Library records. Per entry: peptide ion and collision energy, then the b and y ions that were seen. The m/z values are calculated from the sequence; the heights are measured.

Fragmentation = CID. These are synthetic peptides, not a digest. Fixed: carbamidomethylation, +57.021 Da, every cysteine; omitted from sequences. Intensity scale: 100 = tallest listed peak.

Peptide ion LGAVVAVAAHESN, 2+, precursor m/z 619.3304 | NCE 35
1) 220.093:3 [y2]
2) 242.150:8 [b3]
3) 314.638:2 [y6^2]
4) 341.218:19 [b4]
5) 349.135:3 [y3]
6) 399.691:1 [y8^2]
7) 440.287:26 [b5]
8) 445.266:2 [b10^2]
9) 449.225:1 [y9^2]
10) 486.194:27 [y4]
11) 498.759:1 [y10^2]
12) 509.788:8 [b11^2]
13) 511.324:30 [b6]
14) 534.278:1 [y11^2]
15) 553.304:39 [b12^2]
16) 557.231:34 [y5]
17) 562.788:6 [y12^2]
18) 610.392:100 [b7]
19) 628.269:33 [y6]
20) 681.429:26 [b8]
21) 727.337:36 [y7]
22) 752.466:17 [b9]
23) 798.374:58 [y8]
24) 889.525:14 [b10]
25) 897.442:41 [y9]
26) 996.511:6 [y10]
27) 1018.568:16 [b11]
28) 1067.548:1 [y11]
29) 1105.600:42 [b12]

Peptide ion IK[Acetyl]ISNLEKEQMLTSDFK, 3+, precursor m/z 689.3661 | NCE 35
1) 284.197:16 [b2]
2) 294.181:8 [y2]
3) 397.281:6 [b3]
4) 409.208:1 [y3]
5) 421.210:9 [y7^2]
6) 484.313:2 [b4]
7) 485.239:1 [y8^2]
8) 496.240:4 [y4]
9) 549.314:4 [b9^2]
10) 597.288:10 [y5]
11) 598.356:3 [b5]
12) 613.808:10 [y10^2]
13) 678.863:7 [b11^2]
14) 710.372:9 [y6]
15) 711.440:4 [b6]
16) 734.871:3 [y12^2]
17) 735.405:4 [b12^2]
18) 785.929:4 [b13^2]
19) 791.893:5 [y13^2]
20) 835.409:39 [y14^2]
21) 840.483:2 [b7]
22) 841.412:9 [y7]
23) 886.959:7 [b15^2]
24) 891.951:100 [y15^2]
25) 960.493:2 [b16^2]
26) 968.578:2 [b8]
27) 969.471:4 [y8]
28) 977.004:12 [y16^2]
29) 1097.620:1 [b9]
30) 1098.514:4 [y9]
31) 1225.679:2 [b10]
32) 1226.609:2 [y10]

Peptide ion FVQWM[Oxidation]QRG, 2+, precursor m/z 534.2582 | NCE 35
1) 232.140:5 [y2]
2) 247.144:22 [b2]
3) 254.121:2 [y4^2]
4) 347.160:3 [y5^2]
5) 360.199:24 [y3]
6) 375.203:28 [b3]
7) 411.190:56 [y6^2]
8) 460.724:10 [y7^2]
9) 496.742:23 [b7^2]
10) 507.234:26 [y4]
11) 561.282:8 [b4]
12) 693.314:100 [y5]
13) 708.317:13 [b5]
14) 821.372:79 [y6]
15) 836.376:4 [b6]
16) 920.441:2 [y7]

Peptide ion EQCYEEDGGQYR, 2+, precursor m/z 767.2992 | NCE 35
1) 258.108:5 [b2]
2) 338.182:32 [y2]
3) 412.680:6 [y7^2]
4) 466.241:22 [y3]
5) 523.262:15 [y4]
6) 558.733:13 [y9^2]
7) 580.284:67 [y5]
8) 581.202:31 [b4]
9) 638.749:65 [y10^2]
10) 695.311:67 [y6]
11) 710.245:21 [b5]
12) 824.353:100 [y7]
13) 839.288:10 [b6]
14) 953.396:73 [y8]
15) 954.315:45 [b7]
16) 1011.336:5 [b8]
17) 1068.357:2 [b9]
18) 1116.459:25 [y9]
19) 1196.416:5 [b10]
20) 1276.490:26 [y10]

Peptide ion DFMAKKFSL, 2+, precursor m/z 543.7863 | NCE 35
1) 219.134:6 [y2]
2) 263.103:26 [b2]
3) 347.218:3 [y6^2]
4) 366.202:3 [y3]
5) 394.143:14 [b3]
6) 412.739:63 [y7^2]
7) 434.723:3 [b7^2]
8) 465.180:9 [b4]
9) 478.239:13 [b8^2]
10) 486.273:100 [y8^2]
11) 494.297:14 [y4]
12) 622.392:21 [y5]
13) 693.429:53 [y6]
14) 721.370:7 [b6]
15) 824.470:28 [y7]
16) 868.439:8 [b7]
17) 955.471:2 [b8]

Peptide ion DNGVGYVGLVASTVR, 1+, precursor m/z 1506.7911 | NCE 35
1) 745.457:1 [y7]
2) 1121.631:2 [y11]
3) 1277.721:4 [y13]
4) 1391.764:100 [y14]

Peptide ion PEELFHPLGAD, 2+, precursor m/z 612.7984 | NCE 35
1) 205.082:1 [y2]
2) 227.103:25 [b2]
3) 262.103:4 [y3]
4) 356.145:26 [b3]
5) 375.187:5 [y4]
6) 377.182:5 [b6^2]
7) 425.708:8 [b7^2]
8) 435.229:4 [y8^2]
9) 469.229:23 [b4]
10) 472.240:100 [y5]
11) 482.250:33 [b8^2]
12) 499.751:10 [y9^2]
13) 510.761:34 [b9^2]
14) 546.280:54 [b10^2]
15) 564.272:9 [y10^2]
16) 616.298:1 [b5]
17) 753.357:88 [b6]
18) 756.367:29 [y7]
19) 850.409:6 [b7]
20) 869.452:25 [y8]
21) 963.493:12 [b8]
22) 998.494:45 [y9]
23) 1020.515:3 [b9]
24) 1091.552:4 [b10]
25) 1127.537:10 [y10]

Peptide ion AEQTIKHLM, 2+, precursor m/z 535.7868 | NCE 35
1) 201.087:15 [b2]
2) 263.142:16 [y2]
3) 264.652:2 [y4^2]
4) 329.146:9 [b3]
5) 371.718:2 [y6^2]
6) 400.201:18 [y3]
7) 404.719:27 [b7^2]
8) 430.193:11 [b4]
9) 435.747:41 [y7^2]
10) 461.261:100 [b8^2]
11) 500.268:10 [y8^2]
12) 528.296:29 [y4]
13) 543.277:4 [b5]
14) 641.380:15 [y5]
15) 671.372:1 [b6]
16) 742.428:26 [y6]
17) 808.431:9 [b7]
18) 870.487:9 [y7]
19) 921.515:5 [b8]

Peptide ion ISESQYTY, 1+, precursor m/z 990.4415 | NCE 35
1) 330.166:2 [b3]
2) 417.198:3 [b4]
3) 446.192:5 [y3]
4) 545.257:33 [b5]
5) 574.251:9 [y4]
6) 661.283:17 [y5]
7) 708.320:100 [b6]
8) 790.325:15 [y6]
9) 809.368:82 [b7]
10) 877.357:5 [y7]